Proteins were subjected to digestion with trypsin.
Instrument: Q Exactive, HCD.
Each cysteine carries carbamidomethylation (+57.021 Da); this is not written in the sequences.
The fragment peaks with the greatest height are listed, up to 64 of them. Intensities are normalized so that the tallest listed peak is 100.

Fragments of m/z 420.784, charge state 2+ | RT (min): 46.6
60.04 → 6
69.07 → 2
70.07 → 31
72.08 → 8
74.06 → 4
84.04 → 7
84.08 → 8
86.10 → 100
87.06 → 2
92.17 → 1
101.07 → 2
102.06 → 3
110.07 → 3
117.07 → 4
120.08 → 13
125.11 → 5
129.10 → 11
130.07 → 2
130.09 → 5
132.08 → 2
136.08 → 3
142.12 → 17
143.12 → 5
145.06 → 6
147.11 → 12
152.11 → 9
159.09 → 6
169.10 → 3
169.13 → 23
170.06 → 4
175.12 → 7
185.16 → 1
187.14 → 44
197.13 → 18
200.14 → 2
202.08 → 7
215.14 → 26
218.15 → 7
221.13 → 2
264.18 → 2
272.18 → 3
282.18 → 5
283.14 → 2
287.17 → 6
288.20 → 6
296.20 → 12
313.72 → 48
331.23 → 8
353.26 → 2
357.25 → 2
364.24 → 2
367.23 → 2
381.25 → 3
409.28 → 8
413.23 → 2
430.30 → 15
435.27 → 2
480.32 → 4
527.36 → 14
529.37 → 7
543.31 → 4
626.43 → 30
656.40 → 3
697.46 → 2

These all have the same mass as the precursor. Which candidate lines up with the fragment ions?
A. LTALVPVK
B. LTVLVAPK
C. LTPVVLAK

Final answer: C, LTPVVLAK.

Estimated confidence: almost certain, 99%
Interpreted peaks: L/I immonium 86.10 | y6++ 313.72 | a2+ 187.14 | P immonium 70.07 | y6+ 626.43 | b2+ 215.14 | b2-H2O+ 197.13 | y4+ 430.30 | internal PVV 296.20 | y1+ 147.11 | y1-H2O+ 129.10 | V immonium 72.08 | K-NH3 immonium 84.08 | internal PVVL 409.28 | y3+ 331.23 | y5+ 529.37 | y2+ 218.15 | y1-NH3+ 130.09 | T immonium 74.06 | internal PVVLA 480.32 | y2-H2O+ 200.14 | y7++ 364.24